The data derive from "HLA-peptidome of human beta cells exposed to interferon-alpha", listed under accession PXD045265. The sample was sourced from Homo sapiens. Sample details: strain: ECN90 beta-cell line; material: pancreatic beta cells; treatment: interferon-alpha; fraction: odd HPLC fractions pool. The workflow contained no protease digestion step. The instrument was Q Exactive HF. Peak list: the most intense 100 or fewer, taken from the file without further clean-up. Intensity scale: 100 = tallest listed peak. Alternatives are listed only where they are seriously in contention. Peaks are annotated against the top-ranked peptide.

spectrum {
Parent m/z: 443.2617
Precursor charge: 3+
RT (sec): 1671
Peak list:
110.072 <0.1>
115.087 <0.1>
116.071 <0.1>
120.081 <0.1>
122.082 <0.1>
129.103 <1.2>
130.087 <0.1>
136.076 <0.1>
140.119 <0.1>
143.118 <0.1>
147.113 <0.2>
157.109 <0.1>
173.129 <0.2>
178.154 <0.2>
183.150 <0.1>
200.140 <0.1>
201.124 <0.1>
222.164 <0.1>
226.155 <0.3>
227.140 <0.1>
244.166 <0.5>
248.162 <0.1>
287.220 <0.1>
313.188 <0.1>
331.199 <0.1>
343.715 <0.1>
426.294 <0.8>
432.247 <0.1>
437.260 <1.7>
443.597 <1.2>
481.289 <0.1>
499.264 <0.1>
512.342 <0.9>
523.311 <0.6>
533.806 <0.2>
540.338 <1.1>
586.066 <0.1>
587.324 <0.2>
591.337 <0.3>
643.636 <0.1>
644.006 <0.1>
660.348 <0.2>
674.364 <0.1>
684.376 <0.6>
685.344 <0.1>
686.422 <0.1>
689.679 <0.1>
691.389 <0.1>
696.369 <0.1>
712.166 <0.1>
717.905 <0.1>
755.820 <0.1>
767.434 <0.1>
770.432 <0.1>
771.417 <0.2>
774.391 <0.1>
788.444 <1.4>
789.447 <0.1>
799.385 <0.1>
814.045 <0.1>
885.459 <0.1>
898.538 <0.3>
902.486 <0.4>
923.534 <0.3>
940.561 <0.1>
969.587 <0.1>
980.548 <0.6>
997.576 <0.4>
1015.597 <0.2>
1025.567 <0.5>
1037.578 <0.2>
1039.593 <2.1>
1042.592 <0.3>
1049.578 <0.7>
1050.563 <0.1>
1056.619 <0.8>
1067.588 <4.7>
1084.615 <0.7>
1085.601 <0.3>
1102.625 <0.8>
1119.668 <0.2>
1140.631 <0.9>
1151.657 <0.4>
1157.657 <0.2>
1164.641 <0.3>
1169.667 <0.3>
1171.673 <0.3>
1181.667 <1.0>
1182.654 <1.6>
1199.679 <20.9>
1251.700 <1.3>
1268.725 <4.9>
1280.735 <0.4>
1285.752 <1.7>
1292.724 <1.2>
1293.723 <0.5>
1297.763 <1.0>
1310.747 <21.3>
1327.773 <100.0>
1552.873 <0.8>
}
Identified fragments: Imm-F (120.081); y1-H2O (129.103); y1-NH3 (130.087); y1 (147.113); y2-H2O (226.155); y2-NH3 (227.140); y2 (244.166); y3-H2O (313.188); y3 (331.199); b3 (426.294); precursor-H2O+++ (437.260); a4 (512.342); b4-NH3 (523.311); b9-H2O++ (533.806); b4 (540.338); b10++ (591.337); y6-NH3 (674.364); y6 (691.389); b6-NH3 (767.434); y7-H2O (770.432); y7-NH3 (771.417); y7 (788.444); y7 M+1 (789.447); y8-NH3 (885.459); y8 (902.486); b7-NH3 (923.534); b7 (940.561); a8 (969.587); b8-NH3 (980.548); b8 (997.576); a9 (1056.619); b9-NH3 (1067.588); b9 (1084.615); b10-NH3 (1164.641); y10 (1171.673); b10 (1181.667); precursor (1327.773)
Match: RIRNPFRGSPK (toss-up)
Neutral mass: 1326.763 Da